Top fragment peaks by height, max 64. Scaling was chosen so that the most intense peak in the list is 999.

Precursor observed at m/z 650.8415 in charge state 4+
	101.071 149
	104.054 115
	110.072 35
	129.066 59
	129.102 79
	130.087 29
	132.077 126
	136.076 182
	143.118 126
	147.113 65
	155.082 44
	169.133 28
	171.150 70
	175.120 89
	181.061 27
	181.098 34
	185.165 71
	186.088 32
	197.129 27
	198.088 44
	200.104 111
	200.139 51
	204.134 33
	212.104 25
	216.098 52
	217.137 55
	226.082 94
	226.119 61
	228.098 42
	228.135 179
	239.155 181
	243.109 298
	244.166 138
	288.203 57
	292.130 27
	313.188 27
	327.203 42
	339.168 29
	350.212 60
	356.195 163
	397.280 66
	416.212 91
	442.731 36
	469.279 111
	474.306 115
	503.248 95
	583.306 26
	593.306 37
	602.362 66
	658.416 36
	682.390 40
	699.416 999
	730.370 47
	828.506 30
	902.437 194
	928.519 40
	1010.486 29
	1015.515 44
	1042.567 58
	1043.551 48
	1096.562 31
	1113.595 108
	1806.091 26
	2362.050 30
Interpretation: NQILMQSGTAMLAQANTQPQSVIR (fairly confident)
Mods: none | Precursor error: +6.1 ppm | Cleavages seen: 11 of 23 | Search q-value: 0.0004 | Source protein: Flagellin (HMPREF9195_00385, A0AA87NND2) | Residues: 259-282 | Order not shown by the fragments: N1-Q2, M5-Q14, T17-Q18, S21-V22
Fragment assignments:
101.071	immonium Q
104.054	immonium M
175.120	y1
186.088	internal-AN
198.088	internal-QS-H2O
200.104	internal-AQ
216.098	internal-QS
226.082	b2-NH3
226.119	internal-QP
243.109	b2
288.203	y2
313.188	internal-LAQ
339.168	b3-NH3
350.212	y6++
356.195	b3
469.279	b4
474.306	y4
602.362	y5
682.390	y6-NH3
699.416	y6
928.519	y8
1042.567	y9
1096.562	y10-NH3
1113.595	y10

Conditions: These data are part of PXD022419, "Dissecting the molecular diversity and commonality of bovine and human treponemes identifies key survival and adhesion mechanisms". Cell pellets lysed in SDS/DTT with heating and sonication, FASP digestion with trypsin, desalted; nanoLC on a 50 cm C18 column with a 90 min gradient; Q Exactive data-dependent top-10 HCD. Conditions of this sample: organism: Treponema sp. T19; material: cell pellet. The protease here was trypsin. MS instrument: Q Exactive.